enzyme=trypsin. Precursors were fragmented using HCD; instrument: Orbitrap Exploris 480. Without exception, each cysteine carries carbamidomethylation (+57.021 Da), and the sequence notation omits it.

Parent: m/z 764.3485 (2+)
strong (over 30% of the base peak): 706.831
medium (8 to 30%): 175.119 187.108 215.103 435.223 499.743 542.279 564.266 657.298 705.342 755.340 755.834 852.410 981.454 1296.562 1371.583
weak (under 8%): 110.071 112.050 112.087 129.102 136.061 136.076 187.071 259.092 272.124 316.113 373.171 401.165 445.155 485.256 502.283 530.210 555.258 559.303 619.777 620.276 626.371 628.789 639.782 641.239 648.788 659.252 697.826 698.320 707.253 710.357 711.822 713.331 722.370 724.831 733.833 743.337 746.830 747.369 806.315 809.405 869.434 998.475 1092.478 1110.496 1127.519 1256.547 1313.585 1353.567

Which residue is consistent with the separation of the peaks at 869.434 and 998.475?
Taking the difference yields 129.041, in agreement with glutamate (E), residue mass 129.043.

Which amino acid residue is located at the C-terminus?
R (arginine).

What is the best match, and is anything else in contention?
- DVGEEEFYGGGGRR [very high]

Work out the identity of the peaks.
y1 (175.119); y5 (502.283); y6 (559.303); y7 (722.370); y8 (869.434); y8^2 (435.223); y9 (998.475); y9^2 (499.743); y10 (1127.519); y10^2 (564.266); y11 (1256.547); y11^2 (628.789); y12 (1313.585); y12^2 (657.298); y13^2 (706.831); b2 (215.103); b3 (272.124); b4 (401.165); b5 (530.210); b6 (659.252); b7 (806.315); b13 (1353.567); y5-NH3 (485.256); y6-NH3 (542.279); y7-NH3 (705.342); y8-NH3 (852.410); y9-NH3 (981.454); y10-NH3 (1110.496); y10-H2O^2 (555.258); y11-H2O^2 (619.777); y11-NH3^2 (620.276); y12-NH3 (1296.562); y12-NH3^2 (648.788); y13-H2O^2 (697.826); y13-NH3^2 (698.320); b6-H2O (641.239); a2 (187.108); a4 (373.171); precursor-H2O^2 (755.340); precursor-NH3^2 (755.834); int(GE) (187.071); int(EE) (259.092); int(GEE) (316.113); int(GEEE) (445.155); imm(R-NH3) (112.087); imm(Y) (136.076)

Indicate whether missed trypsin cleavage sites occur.
After R13; 1 in total.